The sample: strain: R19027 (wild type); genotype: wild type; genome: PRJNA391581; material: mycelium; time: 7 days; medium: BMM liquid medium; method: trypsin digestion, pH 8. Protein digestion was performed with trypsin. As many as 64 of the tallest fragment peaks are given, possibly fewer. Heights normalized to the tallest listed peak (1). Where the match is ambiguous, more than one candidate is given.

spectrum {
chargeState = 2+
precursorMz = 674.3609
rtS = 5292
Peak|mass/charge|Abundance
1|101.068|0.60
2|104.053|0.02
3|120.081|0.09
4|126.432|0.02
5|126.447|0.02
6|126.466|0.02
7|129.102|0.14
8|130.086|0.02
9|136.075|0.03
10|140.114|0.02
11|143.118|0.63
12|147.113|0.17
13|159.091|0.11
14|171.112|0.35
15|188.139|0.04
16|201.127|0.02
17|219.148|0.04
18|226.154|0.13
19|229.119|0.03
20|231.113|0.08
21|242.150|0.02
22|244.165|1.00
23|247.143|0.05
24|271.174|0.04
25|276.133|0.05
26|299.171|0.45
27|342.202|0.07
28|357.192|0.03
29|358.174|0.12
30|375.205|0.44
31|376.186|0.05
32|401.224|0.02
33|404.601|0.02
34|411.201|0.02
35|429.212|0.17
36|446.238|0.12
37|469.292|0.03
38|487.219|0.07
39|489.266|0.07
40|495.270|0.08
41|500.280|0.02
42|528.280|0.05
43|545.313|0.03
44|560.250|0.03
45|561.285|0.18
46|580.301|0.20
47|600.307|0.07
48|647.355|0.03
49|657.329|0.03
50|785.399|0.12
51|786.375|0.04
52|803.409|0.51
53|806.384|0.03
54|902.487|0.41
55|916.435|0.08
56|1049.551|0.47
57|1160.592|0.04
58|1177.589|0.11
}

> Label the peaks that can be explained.
104.053 Imm-M, 120.081 Imm-F, 129.102 y1-H2O, 130.086 y1-NH3, 143.118 a2, 147.113 y1, 159.091 Imm-W, 171.112 b2, 219.148 int. FV-CO, 226.154 y2-H2O, 229.119 int. VE, 242.150 int. LQ, 244.165 y2, 247.143 int. FV, 271.174 a3, 276.133 int. QF, 299.171 b3, 342.202 int. VEL, 357.192 y3-H2O, 358.174 y3-NH3, 375.205 y3, 376.186 int. FVE, 429.212 b4-NH3, 446.238 b4, 489.266 int. FVEL, 528.280 b5-NH3, 545.313 b5, 560.250 int. ELWM, 561.285 y4, 580.301 y9-H2O^2, 657.329 b6-NH3, 785.399 y6-H2O, 803.409 y6, 902.487 y7, 1049.551 y8

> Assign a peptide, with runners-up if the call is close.
GLQFVELWMPK
Estimated probability: 99%

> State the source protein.
Pyruvate decarboxylase (SMACR_03488, A0A8S8ZJ11), residues 541 to 551.

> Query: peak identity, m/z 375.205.
The peak at m/z 375.205 is the ion y3, which here means the last 3 residues (MPK), charge 1+.

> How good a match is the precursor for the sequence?
m/z calculated: 674.3601. Resulting error: +1.2 ppm.

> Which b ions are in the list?
b2, b3, b4 and b5.